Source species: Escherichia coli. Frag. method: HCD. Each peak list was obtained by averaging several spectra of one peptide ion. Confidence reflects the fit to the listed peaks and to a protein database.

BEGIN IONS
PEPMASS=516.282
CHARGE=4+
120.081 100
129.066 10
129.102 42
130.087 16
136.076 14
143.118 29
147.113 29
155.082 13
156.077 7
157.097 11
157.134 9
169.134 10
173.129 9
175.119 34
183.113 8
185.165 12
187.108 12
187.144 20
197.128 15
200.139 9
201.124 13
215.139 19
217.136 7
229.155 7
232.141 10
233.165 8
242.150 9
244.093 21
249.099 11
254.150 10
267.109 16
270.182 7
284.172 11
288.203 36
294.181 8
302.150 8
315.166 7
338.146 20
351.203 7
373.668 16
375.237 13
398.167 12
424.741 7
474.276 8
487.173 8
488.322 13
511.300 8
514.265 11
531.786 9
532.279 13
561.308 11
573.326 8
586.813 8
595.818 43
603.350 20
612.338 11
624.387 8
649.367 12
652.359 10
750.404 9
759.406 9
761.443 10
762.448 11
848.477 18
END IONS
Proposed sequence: VGITSPGFIGADVSHLNLHK, 0.99
Calculated mass: 2061.1007 Da
Matched intensity: 42%
Source protein: Glycine dehydrogenase (decarboxylating) (gcvP, P33195)
Fragment annotation: [(120.081, "imm(F)"), (595.818, "y11^2"), (129.102, "a2"), (147.113, "y1"), (244.093, "GAD internal"), (848.477, "y7"), (130.087, "y1-NH3"), (157.097, "b2"), (284.172, "y2"), (612.338, "b7"), (652.359, "y12^2"), (761.443, "y6"), (531.786, "y9^2"), (759.406, "b8"), (242.150, "IGA internal"), (302.150, "PGF internal"), (624.387, "y5"), (511.300, "y4"), (586.813, "y11-H2O^2"), (474.276, "y8^2"), (270.182, "b3"), (424.741, "y7^2")]